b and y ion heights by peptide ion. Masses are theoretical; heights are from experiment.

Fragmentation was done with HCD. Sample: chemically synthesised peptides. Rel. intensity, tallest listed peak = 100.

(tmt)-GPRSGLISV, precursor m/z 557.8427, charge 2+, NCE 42
118.086 = 35 = y1, 205.118 = 100 = y2, 287.192 = 28 = b1, 314.192 = 9 = b4 2+,
318.202 = 4 = y3, 342.703 = 42 = b5 2+, 384.244 = 2 = b2, 399.245 = 72 = b6 2+,
455.787 = 46 = b7 2+, 499.303 = 44 = b8 2+, 540.346 = 7 = b3, 627.378 = 2 = b4,
684.399 = 14 = b5, 797.483 = 49 = b6, 828.494 = 11 = y8, 910.567 = 7 = b7,
997.599 = 2 = b8

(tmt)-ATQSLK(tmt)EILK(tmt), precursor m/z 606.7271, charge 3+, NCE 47
301.207 = 79 = b1, 376.276 = 100 = y1, 402.255 = 44 = b2, 489.360 = 58 = y2,
530.314 = 43 = b3, 544.347 = 16 = b6 2+, 601.418 = 5 = y6 2+, 602.444 = 27 = y3,
608.869 = 38 = b7 2+, 617.346 = 50 = b4, 644.934 = 6 = y7 2+, 665.411 = 9 = b8 2+,
708.963 = 2 = y8 2+, 721.953 = 2 = b9 2+, 730.430 = 23 = b5, 731.486 = 25 = y4,
759.487 = 5 = y9 2+, 1088.744 = 4 = y5, 1216.730 = 2 = b7

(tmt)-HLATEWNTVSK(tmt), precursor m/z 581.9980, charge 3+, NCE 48
184.118 = 3 = b1 2+, 240.660 = 9 = b2 2+, 276.179 = 7 = b3 2+, 326.703 = 3 = b4 2+,
367.229 = 100 = b1, 376.276 = 28 = y1, 391.224 = 3 = b5 2+, 463.308 = 85 = y2,
480.313 = 48 = b2, 551.350 = 36 = b3, 562.376 = 20 = y3, 652.398 = 14 = b4,
663.424 = 8 = y4, 777.467 = 3 = y5, 781.441 = 17 = b5

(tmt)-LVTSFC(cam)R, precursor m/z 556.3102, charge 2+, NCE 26
175.119 = 89 = y1, 343.254 = 89 = b1, 442.323 = 53 = b2, 543.370 = 27 = b3,
569.250 = 15 = y4, 630.402 = 57 = b4, 670.298 = 60 = y5, 769.366 = 100 = y6,
777.471 = 89 = b5, 937.501 = 68 = b6

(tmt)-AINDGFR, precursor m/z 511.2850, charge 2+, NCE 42
175.119 = 45 = y1, 301.207 = 33 = b1, 322.187 = 6 = y2, 379.209 = 100 = y3,
414.291 = 18 = b2, 494.236 = 3 = y4, 528.334 = 18 = b3, 608.279 = 4 = y5,
643.361 = 38 = b4, 700.383 = 24 = b5, 721.363 = 6 = y6

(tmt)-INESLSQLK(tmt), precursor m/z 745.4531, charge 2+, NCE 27
343.254 = 96 = b1, 376.276 = 100 = y1, 457.297 = 28 = b2, 489.360 = 44 = y2,
586.340 = 63 = b3, 617.418 = 21 = y3, 673.372 = 30 = b4, 704.450 = 60 = y4,
786.456 = 43 = b5, 817.534 = 19 = y5, 873.488 = 17 = b6, 904.567 = 52 = y6,
1001.547 = 25 = b7, 1033.609 = 16 = y7, 1114.631 = 25 = b8, 1147.652 = 52 = y8

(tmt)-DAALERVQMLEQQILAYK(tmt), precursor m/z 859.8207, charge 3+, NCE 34
345.197 = 31 = b1, 376.276 = 59 = y1, 416.234 = 8 = b2, 443.253 = 9 = b6 2+,
487.271 = 12 = b3, 492.787 = 4 = b7 2+, 539.339 = 52 = y2, 600.355 = 15 = b4,
610.376 = 57 = y3, 622.337 = 12 = b9 2+, 678.879 = 15 = b10 2+, 723.460 = 76 = y4,
729.398 = 19 = b5, 743.400 = 37 = b11 2+, 807.430 = 37 = b12 2+, 836.544 = 29 = y5,
871.459 = 100 = b13 2+, 925.032 = 8 = y13 2+, 928.001 = 45 = b14 2+, 964.603 = 11 = y6,
984.543 = 25 = b15 2+, 1020.061 = 22 = b16 2+, 1092.661 = 10 = y7, 1101.593 = 7 = b17 2+,
1117.132 = 11 = y17 2+, 1221.704 = 8 = y8, 1485.793 = 6 = b11

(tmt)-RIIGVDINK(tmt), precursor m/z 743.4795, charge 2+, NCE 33
376.276 = 28 = y1, 386.271 = 37 = b1, 442.282 = 3 = b6 2+, 490.319 = 19 = y2,
499.355 = 9 = b2, 555.845 = 3 = b8 2+, 603.403 = 100 = y3, 612.439 = 6 = b3,
669.461 = 3 = b4, 718.430 = 13 = y4, 768.529 = 10 = b5, 874.520 = 15 = y6,
883.556 = 85 = b6, 987.604 = 9 = y7, 1100.688 = 19 = y8, 1110.683 = 7 = b8

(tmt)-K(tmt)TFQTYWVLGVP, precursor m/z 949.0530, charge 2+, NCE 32
116.071 = 4 = y1, 215.139 = 1 = y2, 587.428 = 2 = b1, 614.361 = 48 = b6 2+,
707.400 = 91 = b7 2+, 756.934 = 100 = b8 2+, 813.476 = 35 = b9 2+, 835.544 = 1 = b3,
841.987 = 76 = b10 2+, 891.521 = 5 = b11 2+, 963.603 = 2 = b4, 1064.651 = 3 = b5,
1227.714 = 7 = b6, 1413.793 = 4 = b7, 1512.861 = 1 = b8

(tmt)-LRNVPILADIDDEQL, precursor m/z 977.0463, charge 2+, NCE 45
132.102 = 47 = y1, 260.160 = 7 = y2, 343.254 = 67 = b1, 499.355 = 67 = b2,
518.347 = 58 = b7 2+, 553.866 = 31 = b8 2+, 611.379 = 100 = b9 2+, 613.398 = 78 = b3,
712.467 = 33 = b4, 809.519 = 11 = b5, 922.604 = 49 = b6, 1035.688 = 13 = b7,
1106.725 = 7 = b8, 1221.752 = 56 = b9, 1449.863 = 9 = b11

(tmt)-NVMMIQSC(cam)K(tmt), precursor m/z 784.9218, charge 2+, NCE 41
344.213 = 100 = b1, 376.276 = 25 = y1, 443.282 = 54 = b2, 536.306 = 11 = y2,
574.322 = 64 = b3, 623.338 = 24 = y3, 705.363 = 36 = b4, 751.397 = 13 = y4,
818.447 = 11 = b5, 864.481 = 8 = y5, 946.505 = 6 = b6